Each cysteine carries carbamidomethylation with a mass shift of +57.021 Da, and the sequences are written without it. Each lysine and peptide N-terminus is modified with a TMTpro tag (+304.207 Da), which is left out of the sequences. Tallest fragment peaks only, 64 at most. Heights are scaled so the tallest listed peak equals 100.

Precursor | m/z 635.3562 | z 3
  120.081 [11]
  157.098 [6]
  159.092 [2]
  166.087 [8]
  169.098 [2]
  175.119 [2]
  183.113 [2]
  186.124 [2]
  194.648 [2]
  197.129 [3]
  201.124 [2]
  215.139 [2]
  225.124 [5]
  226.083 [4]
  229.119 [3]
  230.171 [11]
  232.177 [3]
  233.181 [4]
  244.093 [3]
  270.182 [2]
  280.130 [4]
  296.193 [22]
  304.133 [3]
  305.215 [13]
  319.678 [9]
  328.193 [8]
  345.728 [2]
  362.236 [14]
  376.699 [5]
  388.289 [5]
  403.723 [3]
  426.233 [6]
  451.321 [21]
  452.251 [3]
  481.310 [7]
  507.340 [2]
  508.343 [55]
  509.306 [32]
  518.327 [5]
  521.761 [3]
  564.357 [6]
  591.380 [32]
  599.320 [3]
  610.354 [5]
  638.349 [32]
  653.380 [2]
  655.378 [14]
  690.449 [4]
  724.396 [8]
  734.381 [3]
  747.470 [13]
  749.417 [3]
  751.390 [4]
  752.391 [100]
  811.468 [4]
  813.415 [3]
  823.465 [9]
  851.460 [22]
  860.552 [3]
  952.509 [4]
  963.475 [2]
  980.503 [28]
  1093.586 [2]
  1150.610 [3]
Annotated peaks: y1 +K (451.321); y2 +G (508.343); y3 +M(ox) (655.378); y3²⁺ (328.193); y5 +GV (811.468); b1 +G (362.236); b2 +F (509.306); b3 +E (638.349); b4 +N (752.391); b5 +V (851.460); b6 +E (980.503); b7 +L (1093.586); b8 +G (1150.610); y3-CH4SO (591.380); y3-CH4SO²⁺ (296.193); y3-NH3²⁺ (319.678); y4-CH4SO (690.449); y5-CH4SO (747.470); y6-CH4SO (860.552); b4-H2O (734.381); b6-NH3 (963.475); a2 (481.310); a3 (610.354); a4 (724.396); a5 (823.465); a6 (952.509); int(GV) (157.098); int(VE-CO) (201.124); int(EN-H2O) (226.083); int(VE) (229.119); int(EN) (244.093); int(LGV) (270.182); int(GVM(ox)) (304.133); imm F (120.081); cleaved tag (305.215)
Match: GFENVELGVM(ox)GK - 99%
Molecular formula: C72[13C]14H140N16[15N]4O25S | Calculated mass: 1903.0370 Da | Precursor error: +5.1 ppm | Explained intensity: 82% | Backbone bonds with an ion: 11 of 11 | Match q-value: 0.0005 | Order not fixed by the main ion series: none

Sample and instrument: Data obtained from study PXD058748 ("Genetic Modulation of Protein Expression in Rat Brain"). Species: Rattus norvegicus. Protein digestion was performed with trypsin. Spectra were recorded on Orbitrap Fusion using HCD fragmentation.